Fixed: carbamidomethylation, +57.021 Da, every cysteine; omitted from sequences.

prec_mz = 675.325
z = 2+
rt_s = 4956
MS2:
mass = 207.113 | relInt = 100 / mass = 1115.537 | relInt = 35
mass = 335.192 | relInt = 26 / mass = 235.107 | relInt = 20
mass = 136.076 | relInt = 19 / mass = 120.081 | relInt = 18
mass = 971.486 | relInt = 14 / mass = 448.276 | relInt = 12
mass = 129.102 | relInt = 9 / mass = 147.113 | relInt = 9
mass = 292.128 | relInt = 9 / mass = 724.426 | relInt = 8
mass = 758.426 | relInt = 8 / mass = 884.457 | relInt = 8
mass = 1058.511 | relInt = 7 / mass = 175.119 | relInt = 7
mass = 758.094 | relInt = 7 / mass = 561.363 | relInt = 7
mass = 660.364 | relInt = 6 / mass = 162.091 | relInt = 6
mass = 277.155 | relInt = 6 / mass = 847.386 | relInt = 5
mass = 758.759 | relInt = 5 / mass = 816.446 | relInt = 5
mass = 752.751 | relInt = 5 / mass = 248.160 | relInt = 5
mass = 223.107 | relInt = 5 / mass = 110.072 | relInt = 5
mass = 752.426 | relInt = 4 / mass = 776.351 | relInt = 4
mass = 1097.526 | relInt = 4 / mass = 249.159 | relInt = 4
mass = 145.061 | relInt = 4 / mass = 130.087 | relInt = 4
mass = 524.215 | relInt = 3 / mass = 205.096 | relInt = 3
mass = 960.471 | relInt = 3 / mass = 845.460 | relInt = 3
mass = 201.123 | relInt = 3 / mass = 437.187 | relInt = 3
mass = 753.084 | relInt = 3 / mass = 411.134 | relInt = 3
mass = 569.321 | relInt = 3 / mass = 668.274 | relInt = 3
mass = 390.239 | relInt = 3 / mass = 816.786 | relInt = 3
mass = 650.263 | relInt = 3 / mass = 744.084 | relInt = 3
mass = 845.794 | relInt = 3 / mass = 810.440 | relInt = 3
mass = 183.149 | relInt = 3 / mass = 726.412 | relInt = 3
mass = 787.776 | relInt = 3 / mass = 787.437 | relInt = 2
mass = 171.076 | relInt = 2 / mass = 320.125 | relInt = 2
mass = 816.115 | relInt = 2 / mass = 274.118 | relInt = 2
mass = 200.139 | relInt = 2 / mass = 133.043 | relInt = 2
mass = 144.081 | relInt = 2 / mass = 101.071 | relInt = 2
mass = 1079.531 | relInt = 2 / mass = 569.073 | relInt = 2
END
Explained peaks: 147.113 y1+; 248.160 y2+; 335.192 y3+; 448.276 y4+; 561.363 y5+; 724.426 y6+; 884.457 y7+; 971.486 y8+; 1058.511 y9+; 1115.537 y10+; 235.107 b2+; 292.128 b3+; 129.102 y1-H2O+; 130.087 y1-NH3+; 1097.526 y10-H2O+; 274.118 b3-H2O+; 207.113 a2+; 145.061 internal GS; 201.123 internal IS; 205.096 internal FG; 249.159 internal YL-CO; 277.155 internal YL; 390.239 internal YLI; 411.134 internal SCY; 437.187 internal CYL; 524.215 internal SCYL; 120.081 F immonium; 133.043 C(cam) immonium; 136.076 Y immonium
Proposed sequence: SFGSSCYLISTK (almost certain, 99%)
Bond coverage: 10 of 11
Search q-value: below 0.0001
Neutral mass: 1348.635 Da

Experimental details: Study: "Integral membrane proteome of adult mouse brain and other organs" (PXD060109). The sample under study is from Mus musculus. The enzyme used for digestion was trypsin.